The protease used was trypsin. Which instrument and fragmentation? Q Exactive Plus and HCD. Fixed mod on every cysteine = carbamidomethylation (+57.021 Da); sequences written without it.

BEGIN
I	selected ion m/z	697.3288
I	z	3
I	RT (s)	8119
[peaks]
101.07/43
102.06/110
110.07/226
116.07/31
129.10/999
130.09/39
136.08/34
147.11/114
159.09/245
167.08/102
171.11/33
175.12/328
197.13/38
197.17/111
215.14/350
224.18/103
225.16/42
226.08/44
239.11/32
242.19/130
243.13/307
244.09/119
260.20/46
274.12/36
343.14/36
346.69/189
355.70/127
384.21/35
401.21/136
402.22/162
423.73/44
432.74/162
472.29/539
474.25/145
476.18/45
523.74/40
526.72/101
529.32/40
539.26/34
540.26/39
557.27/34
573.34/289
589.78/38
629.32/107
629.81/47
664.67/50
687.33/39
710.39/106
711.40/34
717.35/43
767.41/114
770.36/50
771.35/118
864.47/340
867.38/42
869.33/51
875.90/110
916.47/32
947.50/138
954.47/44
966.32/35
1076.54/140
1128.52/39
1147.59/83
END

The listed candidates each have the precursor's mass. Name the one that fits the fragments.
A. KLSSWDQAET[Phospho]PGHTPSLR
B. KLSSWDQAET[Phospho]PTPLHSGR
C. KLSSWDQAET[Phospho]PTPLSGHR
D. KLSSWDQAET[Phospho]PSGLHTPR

Answer: A
Per candidate, the matched b and y ions number 12 for A, 8 for B, 8 for C and 8 for D.

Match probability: 99%
Interpreted peaks: y1 +R (175.12) | y4 +PSL (472.29) | y5 +T (573.34) | y6 +H (710.39) | y6++ (355.70) | y7 +G (767.41) | y7++ (384.21) | y8 +P (864.47) | y8++ (432.74) | b2 +KL (242.19) | b6 (717.35) | b8 +QA (916.47) | y6-H2O++ (346.69) | y8-H2O++ (423.73) | y9-H3PO4 (947.50) | y9-H3PO4++ (474.25) | y10-H3PO4 (1076.54) | y11-H3PO4 (1147.59) | y16-H3PO4++ (875.90) | b2-H2O (224.18) | b2-NH3 (225.16) | b10-H3PO4 (1128.52) | precursor-H3PO4+++ (664.67) | HT internal (239.11) | DQ internal (244.09) | SW internal (274.12) | SSWD internal (476.18) | immonium Q (101.07) | immonium E (102.06) | immonium H (110.07) | immonium W (159.09)